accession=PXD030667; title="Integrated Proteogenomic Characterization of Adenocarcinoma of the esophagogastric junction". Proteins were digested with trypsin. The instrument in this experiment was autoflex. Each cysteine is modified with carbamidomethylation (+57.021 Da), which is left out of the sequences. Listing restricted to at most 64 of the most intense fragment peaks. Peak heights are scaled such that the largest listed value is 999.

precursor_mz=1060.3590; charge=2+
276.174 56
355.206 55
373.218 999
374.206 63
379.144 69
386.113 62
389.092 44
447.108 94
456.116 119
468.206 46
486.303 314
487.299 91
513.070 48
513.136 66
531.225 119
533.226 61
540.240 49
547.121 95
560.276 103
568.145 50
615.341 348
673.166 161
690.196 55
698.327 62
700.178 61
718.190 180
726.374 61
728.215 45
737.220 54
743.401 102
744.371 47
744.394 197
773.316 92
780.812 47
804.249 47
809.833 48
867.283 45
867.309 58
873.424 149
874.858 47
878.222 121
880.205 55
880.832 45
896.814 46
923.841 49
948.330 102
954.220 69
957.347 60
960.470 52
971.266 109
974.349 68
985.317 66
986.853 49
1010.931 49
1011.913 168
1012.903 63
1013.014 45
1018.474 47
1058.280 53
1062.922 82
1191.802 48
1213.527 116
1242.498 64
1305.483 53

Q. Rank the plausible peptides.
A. [-17.0265]-QDCCGNCS[+79.9663]DSEEELPTR
Posterior probability: 90%
Alternatives: [-17.0265]-QDCCGNCSDS[+79.9663]EEELPTR - 5%

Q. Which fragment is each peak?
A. 373.218 -> y3, 615.341 -> y5, 486.303 -> y4, 744.394 -> y6, 718.190 -> b6, 873.424 -> y7, 878.222 -> b7, 547.121 -> b4, 1242.498 -> y10, 700.178 -> b6-H2O, 726.374 -> y6-H2O, 867.309 -> y14²⁺, 690.196 -> a6, 355.206 -> y3-H2O, 960.470 -> y8

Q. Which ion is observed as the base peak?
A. It is y3 at m/z 373.218: the last 3 residues (PTR), charge 1+.

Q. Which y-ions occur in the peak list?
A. y3, y4, y5, y6, y7, y8, y10 and y14.

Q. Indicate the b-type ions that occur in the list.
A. b4, b6 and b7.